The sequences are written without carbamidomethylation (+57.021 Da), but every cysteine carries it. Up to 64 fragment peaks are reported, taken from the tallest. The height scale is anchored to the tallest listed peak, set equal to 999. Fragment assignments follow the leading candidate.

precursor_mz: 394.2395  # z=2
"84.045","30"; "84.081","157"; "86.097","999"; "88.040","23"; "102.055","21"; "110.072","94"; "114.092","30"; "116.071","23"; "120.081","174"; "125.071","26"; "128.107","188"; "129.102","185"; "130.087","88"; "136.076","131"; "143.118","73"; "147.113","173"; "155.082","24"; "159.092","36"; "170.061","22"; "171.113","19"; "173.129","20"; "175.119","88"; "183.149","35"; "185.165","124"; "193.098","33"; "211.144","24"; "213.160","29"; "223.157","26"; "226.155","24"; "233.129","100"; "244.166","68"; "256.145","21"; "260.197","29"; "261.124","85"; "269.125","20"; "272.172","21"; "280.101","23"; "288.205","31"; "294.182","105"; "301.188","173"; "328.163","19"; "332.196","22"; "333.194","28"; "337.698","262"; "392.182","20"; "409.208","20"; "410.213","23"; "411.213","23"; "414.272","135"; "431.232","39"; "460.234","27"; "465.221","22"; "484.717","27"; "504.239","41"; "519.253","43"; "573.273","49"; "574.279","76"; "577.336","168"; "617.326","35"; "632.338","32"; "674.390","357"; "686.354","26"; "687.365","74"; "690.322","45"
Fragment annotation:
ion	m/z
Imm-K-17	84.081
Imm-L/I	86.097
y1-18	129.102
y1-17	130.087
Imm-Y	136.076
int(LG-28)	143.118
y1	147.113
int(GP)	155.082
int(LG)	171.113
a2	183.149
b2	211.144
y2-18	226.155
int(PY-28)	233.129
y2	244.166
int(PY)	261.124
y3	301.188
y6^2	337.698
y4	414.272
int(PYLG)	431.232
y5	577.336
y6	674.390
Proposed sequence: IPYLGPK 85% / IPYIGPK 15%
I/L variants: identical fragment masses.
Calculated mass: 786.4640 Da
Precursor error: +0.6 ppm
Share of listed intensity explained: 64%
Bond coverage: 6 of 6
Residues whose order the peaks leave open: none

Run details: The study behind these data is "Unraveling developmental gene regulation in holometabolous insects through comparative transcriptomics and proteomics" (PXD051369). Sampled organism(s): Bombyx mori. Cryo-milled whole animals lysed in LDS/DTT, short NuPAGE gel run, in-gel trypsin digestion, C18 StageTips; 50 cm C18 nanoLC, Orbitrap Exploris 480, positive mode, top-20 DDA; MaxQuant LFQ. Conditions of this sample: material: whole animal; time: pupa, day 3 post-pupation; stage: pupa. For digestion, trypsin was used. Fragmentation by HCD; spectra measured on Orbitrap Exploris 480.